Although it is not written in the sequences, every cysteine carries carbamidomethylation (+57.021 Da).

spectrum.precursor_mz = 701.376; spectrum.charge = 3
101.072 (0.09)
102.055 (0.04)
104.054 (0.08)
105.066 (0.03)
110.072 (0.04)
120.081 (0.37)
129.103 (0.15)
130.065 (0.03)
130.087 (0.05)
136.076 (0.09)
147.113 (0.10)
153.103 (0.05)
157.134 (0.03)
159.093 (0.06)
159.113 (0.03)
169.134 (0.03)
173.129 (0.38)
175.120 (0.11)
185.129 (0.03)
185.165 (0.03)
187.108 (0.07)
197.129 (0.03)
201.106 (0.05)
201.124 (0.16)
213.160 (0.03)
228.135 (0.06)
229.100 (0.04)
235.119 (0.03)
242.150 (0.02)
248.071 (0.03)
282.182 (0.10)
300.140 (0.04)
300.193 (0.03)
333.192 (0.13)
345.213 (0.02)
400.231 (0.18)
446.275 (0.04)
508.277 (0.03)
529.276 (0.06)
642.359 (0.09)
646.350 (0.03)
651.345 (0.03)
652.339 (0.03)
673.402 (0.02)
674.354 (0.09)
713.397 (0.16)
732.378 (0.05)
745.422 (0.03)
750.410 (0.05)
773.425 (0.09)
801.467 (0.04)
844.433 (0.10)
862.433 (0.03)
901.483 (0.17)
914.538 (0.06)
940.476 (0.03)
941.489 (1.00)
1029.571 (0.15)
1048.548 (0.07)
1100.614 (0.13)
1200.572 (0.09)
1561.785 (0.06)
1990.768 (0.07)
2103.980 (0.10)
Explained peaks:
101.072 → Q immonium
102.055 → E immonium
104.054 → M immonium
120.081 → F immonium
157.134 → internal AI-CO
175.120 → y1
185.129 → internal AI
185.165 → internal IV-CO
201.106 → internal PM-CO
213.160 → internal IV
228.135 → internal VQ
229.100 → internal PM
300.140 → internal PMA
400.231 → y4
529.276 → y5
642.359 → y6
674.354 → b6
713.397 → y7
773.425 → b7
844.433 → y8
901.483 → b8
941.489 → y9
1048.548 → b9
Sequence: DKVM(+15.99)AIVQFLPMALEGPAR 0.99
Calculated monoisotopic mass: 2101.1064 Da
Explained intensity: 53%
Bonds covered: 11 of 18
Measured neutral mass: 2101.106 Da

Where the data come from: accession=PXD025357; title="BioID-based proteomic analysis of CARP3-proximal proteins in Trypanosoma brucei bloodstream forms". The sample was obtained from Trypanosoma brucei. Conditions of this sample: material: cells; time: bloodstream form. For digestion, trypsin was used. What were the spectra measured on? Q Exactive. Processing: isotope clusters collapsed and converted to charge 1; other peaks left as measured.